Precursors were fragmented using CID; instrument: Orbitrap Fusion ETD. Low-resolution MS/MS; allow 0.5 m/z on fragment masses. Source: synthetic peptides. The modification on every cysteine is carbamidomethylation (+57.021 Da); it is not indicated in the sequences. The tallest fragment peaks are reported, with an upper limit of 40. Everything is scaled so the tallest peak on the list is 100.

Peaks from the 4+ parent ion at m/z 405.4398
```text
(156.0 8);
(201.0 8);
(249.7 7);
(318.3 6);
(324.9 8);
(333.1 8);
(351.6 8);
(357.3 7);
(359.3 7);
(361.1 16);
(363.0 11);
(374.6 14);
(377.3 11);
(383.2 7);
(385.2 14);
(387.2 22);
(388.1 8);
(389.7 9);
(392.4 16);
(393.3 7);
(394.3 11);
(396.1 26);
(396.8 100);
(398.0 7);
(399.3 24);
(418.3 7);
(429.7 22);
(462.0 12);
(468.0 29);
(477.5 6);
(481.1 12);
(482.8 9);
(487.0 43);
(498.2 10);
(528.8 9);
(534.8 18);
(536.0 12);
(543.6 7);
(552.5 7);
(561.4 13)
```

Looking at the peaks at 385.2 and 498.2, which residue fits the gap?
The observed gap, 113.0, agrees with the residue mass of leucine or isoleucine (L/I), 113.1.

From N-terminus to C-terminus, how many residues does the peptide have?
14 residues.

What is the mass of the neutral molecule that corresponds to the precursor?
The m/z less the proton mass (1.00728), all multiplied by 4, is 1617.730 Da.

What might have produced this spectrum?
CGDSLNHSLHLTQH [99%]

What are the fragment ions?
156.0	y1+
249.7	y4++
318.3	y5++
333.1	b3+
363.0	y9+++
385.2	y3+
418.3	y7++
429.7	y11+++
487.0	y8++ or y13+++
498.2	y4+
561.4	b10++

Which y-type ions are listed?
y1, y3, y4, y5, y7, y9 and y11.

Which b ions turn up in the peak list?
b3 and b10.

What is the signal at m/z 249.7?
The signal at m/z 249.7 corresponds to y4++, namely the last 4 residues (LTQH), charge 2+.